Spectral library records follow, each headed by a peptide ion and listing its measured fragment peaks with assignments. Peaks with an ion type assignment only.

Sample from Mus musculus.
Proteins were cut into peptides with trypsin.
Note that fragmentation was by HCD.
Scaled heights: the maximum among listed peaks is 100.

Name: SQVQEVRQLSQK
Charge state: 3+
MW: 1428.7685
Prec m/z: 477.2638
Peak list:
- 129.102[100] "y1-18"
- 216.098[93] "b2"
- 147.113[63] "y1"
- 130.086[49] "y1-17"
- 607.846[41] "y10^2"
- 101.071[27] "immonium Q"
- 558.312[27] "y9^2"
- 549.799[25] "y9-17^2"
- 987.559[24] "y8"
- 258.145[24] "y2-17"
- 199.071[20] "b2-17"
- 362.204[19] "y3"
- 228.134[18] "int QV"
- 663.362[17] "y11-17^2"
- 242.150[17] "int QL"
- 429.761[16] "y7^2"
- 494.283[14] "y8^2"
- 257.161[13] "y2-18"
- 858.518[13] "y7"
- 970.528[11] "y8-17"
- 549.307[11] "y9-18^2"
- 258.109[10] "int QE"
Est. probability: 0.99

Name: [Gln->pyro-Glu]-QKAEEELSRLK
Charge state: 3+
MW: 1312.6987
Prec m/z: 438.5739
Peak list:
- 129.102[100] "y1-18"
- 503.330[60] "y4"
- 102.055[46] "immonium E"
- 147.113[37] "y1"
- 130.086[32] "y1-17"
- 616.414[31] "y5"
- 240.134[23] "b2"
- 293.161[18] "b3-18"
- 201.087[17] "int AE"
- 311.171[14] "b3"
- 173.092[14] "int AE-28"
- 222.124[13] "b2-18"
- 745.457[11] "y6"
- 440.214[11] "b4"
- 422.203[11] "b4-18"
- 486.304[9] "y4-17"
- 260.197[9] "y2"
- 551.246[8] "b5-18"
- 569.257[8] "b5"
- 874.500[8] "y7"
- 416.298[7] "y3"
- 308.710[7] "y5^2"
- 485.319[7] "y4-18"
- 428.748[6] "y7-18^2"
- 493.270[6] "y8-18^2"
- 364.227[6] "y6-18^2"
Est. probability: 0.99

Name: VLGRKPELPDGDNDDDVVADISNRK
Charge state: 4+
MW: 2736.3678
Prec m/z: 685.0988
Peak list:
- 803.438[100] "y7"
- 868.908[92] "b16^2"
- 617.373[66] "y5"
- 732.400[54] "y6"
- 504.289[53] "y4"
- 185.165[45] "a2"
- 902.506[41] "y8"
- 893.557[40] "b8"
- 780.473[30] "b7"
- 129.103[20] "y1-18"
- 865.561[18] "a8"
- 385.136[16] "int PDGD"
- 554.377[16] "b5"
- 918.440[15] "b17^2"
- 860.404[14] "b16-18^2+i"
- 753.882[13] "b14^2"
- 402.222[13] "y7^2"
- 309.190[13] "y5^2"
- 426.283[11] "b4"
- 213.160[11] "b2"
- 639.346[11] "b12^2"
- 201.123[11] "int IS"
- 213.087[11] "int PD"
- 147.113[10] "y1"
- 553.322[10] "b10^2"
- 859.903[10] "b16-18^2"
- 696.368[10] "b13^2"
- 417.257[10] "y3"
- 451.756[9] "y8^2"
Est. probability: 0.99

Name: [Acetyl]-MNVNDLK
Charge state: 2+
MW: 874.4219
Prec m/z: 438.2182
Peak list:
- 146.064[100] "a1"
- 104.053[94] "immonium M"
- 129.103[53] "y1-18"
- 260.197[51] "y2"
- 147.113[42] "y1"
- 186.124[42] "int NV-28"
- 174.059[39] "b1"
- 489.267[31] "y4"
- 130.087[28] "y1-17"
- 214.119[24] "int NV"
- 702.379[23] "y6"
- 230.077[22] "int ND"
- 329.146[17] "int VND"
- 685.352[15] "y6-17"
- 201.124[15] "int DL-28"
- 375.224[13] "y3"
- 443.188[12] "int NVND"
- 588.335[12] "y5"
- 229.118[11] "int DL"
- 288.101[10] "b2"
- 343.161[10] "int NDL"
- 472.241[10] "y4-17"
Est. probability: 0.99